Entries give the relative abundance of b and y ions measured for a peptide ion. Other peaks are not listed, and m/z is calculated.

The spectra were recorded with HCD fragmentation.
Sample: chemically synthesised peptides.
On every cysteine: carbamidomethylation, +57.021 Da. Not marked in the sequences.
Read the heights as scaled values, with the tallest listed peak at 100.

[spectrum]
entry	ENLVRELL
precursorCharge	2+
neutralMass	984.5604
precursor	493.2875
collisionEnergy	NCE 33
132.102	59 <y1>
244.093	34 <b2>
245.186	6 <y2>
357.177	8 <b3>
371.198	15 <b6²⁺>
530.330	75 <y4>
612.346	7 <b5>
629.398	100 <y5>
741.389	17 <b6>
742.482	72 <y6>
854.473	11 <b7>
856.525	11 <y7>

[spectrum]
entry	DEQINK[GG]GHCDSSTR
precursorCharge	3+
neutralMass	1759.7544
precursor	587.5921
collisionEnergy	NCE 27
245.077	25 <b2>
363.148	1 <y6²⁺>
373.135	31 <b3>
431.677	3 <y7²⁺>
450.231	4 <y4>
460.188	21 <y8²⁺>
486.219	7 <b4>
518.744	2 <b8²⁺>
565.258	4 <y5>
581.257	19 <y9²⁺>
638.278	100 <y10²⁺>
694.820	89 <y11²⁺>
725.288	9 <y6>
758.850	50 <y12²⁺>
842.400	3 <b6>
862.347	2 <y7>
919.369	4 <y8>

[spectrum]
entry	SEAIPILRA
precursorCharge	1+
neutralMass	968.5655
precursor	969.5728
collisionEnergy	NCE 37
217.082	57 <b2>
246.156	7 <y2>
288.119	100 <b3>
359.240	7 <y3>
401.203	11 <b4>
472.324	3 <y4>
498.256	11 <b5>
569.377	28 <y5>
611.340	6 <b6>
682.461	15 <y6>
753.498	32 <y7>
880.525	7 <b8>

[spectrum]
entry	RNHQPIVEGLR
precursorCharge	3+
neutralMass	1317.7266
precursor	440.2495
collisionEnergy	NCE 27
175.119	6 <y1>
204.609	8 <b3²⁺>
268.638	96 <b4²⁺>
271.151	5 <b2>
287.171	1 <y5²⁺>
317.164	30 <b5²⁺>
345.224	22 <y3>
373.706	28 <b6²⁺>
392.240	39 <y7²⁺>
408.210	61 <b3>
423.241	5 <b7²⁺>
474.267	38 <y4>
487.762	2 <b8²⁺>
516.273	1 <b9²⁺>
536.269	68 <b4>
573.336	100 <y5>
686.420	21 <y6>
746.406	3 <b6>
783.472	78 <y7>
911.531	2 <y8>